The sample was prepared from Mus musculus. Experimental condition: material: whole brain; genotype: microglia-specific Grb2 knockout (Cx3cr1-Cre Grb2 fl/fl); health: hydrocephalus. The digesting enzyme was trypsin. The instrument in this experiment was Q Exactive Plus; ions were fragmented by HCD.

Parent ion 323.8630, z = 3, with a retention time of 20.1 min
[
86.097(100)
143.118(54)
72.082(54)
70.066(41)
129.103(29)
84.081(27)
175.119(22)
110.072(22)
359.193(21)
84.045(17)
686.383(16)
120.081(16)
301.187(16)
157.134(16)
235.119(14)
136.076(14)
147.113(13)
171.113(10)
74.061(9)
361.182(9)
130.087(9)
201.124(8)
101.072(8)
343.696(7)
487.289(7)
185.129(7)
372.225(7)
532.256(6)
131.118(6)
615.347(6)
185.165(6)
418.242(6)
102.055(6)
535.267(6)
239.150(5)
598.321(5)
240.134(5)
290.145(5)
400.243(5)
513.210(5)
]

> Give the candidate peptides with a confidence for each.
AVLAQKPDK
Match confidence: 99%

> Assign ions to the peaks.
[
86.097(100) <imm(L/I)>
143.118(54) <a2>
72.082(54) <imm(V)>
70.066(41) <imm(P)>
129.103(29) <y1-H2O>
84.081(27) <imm(K-NH3)>
175.119(22) <none>
110.072(22) <none>
359.193(21) <y3>
84.045(17) <imm(Q-NH3)>
686.383(16) <y6>
120.081(16) <none>
301.187(16) <none>
157.134(16) <LA-CO internal>
235.119(14) <none>
136.076(14) <none>
147.113(13) <y1>
171.113(10) <b2>
74.061(9) <y1 2+>
361.182(9) <none>
130.087(9) <y1-NH3>
201.124(8) <none>
101.072(8) <imm(Q)>
343.696(7) <y6 2+>
487.289(7) <y4>
185.129(7) <LA internal>
372.225(7) <none>
532.256(6) <none>
131.118(6) <none>
615.347(6) <y5>
185.165(6) <none>
418.242(6) <none>
102.055(6) <none>
535.267(6) <none>
239.150(5) <none>
598.321(5) <y5-NH3>
240.134(5) <none>
290.145(5) <none>
400.243(5) <none>
513.210(5) <none>
]

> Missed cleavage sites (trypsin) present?
Missed cleavages: none.